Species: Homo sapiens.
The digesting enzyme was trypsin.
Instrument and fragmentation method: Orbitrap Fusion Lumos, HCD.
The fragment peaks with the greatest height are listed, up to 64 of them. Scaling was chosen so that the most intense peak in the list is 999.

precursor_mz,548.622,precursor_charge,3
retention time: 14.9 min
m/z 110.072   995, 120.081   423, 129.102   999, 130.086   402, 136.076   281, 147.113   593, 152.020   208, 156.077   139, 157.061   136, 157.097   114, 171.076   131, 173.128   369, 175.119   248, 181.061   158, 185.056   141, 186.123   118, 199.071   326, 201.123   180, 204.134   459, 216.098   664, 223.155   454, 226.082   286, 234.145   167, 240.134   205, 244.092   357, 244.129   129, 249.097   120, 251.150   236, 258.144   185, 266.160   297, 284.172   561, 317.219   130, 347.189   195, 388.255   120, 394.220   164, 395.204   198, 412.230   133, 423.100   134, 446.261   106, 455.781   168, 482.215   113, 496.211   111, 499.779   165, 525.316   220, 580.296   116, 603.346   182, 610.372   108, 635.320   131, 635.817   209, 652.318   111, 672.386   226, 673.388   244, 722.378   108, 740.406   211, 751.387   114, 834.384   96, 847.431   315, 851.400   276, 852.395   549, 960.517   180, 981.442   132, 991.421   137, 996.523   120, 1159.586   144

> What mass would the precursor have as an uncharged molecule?
Neutral mass: 1642.844 Da; formula: (m/z − 1.00728) × 3.

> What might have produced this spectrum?
LSGVQYQQHSQALGK - very strong, 99%

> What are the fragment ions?
y1-H2O (129.102) | imm H (110.072) | y1 (147.113) | y2 (204.134) | y1-NH3 (130.086) | a2 (173.128) | imm Y (136.076) | y7 (740.406) | y11-NH3++ (635.817) | b3-H2O (240.134) | b3 (258.144) | y6 (603.346) | b2 (201.123) | y10 (1159.586) | y11-H2O++ (635.320) | y3 (317.219) | internal SGV (244.129) | y9 (996.523) | y4 (388.255) | y2-H2O (186.123) | y10++ (580.296) | y13++ (722.378)

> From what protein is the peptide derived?
Appetite-regulating hormone (GHRL, Q9UBU3), residues 86 to 100.